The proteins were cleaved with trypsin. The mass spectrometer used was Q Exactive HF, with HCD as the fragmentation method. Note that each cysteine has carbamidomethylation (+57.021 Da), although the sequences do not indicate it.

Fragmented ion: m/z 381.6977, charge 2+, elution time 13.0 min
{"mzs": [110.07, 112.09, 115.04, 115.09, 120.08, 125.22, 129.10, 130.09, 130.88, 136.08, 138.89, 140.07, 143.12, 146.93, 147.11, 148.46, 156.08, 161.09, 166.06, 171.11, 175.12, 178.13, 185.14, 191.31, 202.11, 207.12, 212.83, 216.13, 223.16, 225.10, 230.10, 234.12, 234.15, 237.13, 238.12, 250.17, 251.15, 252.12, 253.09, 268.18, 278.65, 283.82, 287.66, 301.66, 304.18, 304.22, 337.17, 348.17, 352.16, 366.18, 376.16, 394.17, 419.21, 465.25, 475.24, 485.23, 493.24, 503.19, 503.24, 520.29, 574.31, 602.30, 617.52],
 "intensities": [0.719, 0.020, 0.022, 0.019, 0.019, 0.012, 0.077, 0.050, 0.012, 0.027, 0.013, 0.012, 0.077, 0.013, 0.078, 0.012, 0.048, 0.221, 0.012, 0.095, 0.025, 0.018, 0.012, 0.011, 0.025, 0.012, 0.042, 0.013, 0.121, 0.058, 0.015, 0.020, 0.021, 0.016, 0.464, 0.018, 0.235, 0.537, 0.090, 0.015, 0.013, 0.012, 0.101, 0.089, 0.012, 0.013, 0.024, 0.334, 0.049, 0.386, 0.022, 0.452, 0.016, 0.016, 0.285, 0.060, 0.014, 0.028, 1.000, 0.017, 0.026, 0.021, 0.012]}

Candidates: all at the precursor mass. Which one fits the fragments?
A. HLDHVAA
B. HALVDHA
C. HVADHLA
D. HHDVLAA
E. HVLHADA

Choose A, HLDHVAA.

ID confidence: probable, 90%
Peaks accounted for: 110.07 [H immonium] | 143.12 [internal VA-CO] | 161.09 [y2] | 171.11 [internal VA] | 223.16 [a2] | 225.10 [internal DH-CO] | 237.13 [internal HV] | 251.15 [b2] | 252.12 [b4^2] | 253.09 [internal DH] | 301.66 [b5^2] | 337.17 [b6^2] | 348.17 [b3-H2O] | 352.16 [internal DHV] | 366.18 [b3] | 465.25 [internal LDHV] | 475.24 [a4] | 485.23 [b4-H2O] | 503.24 [b4] | 574.31 [a5] | 602.30 [b5]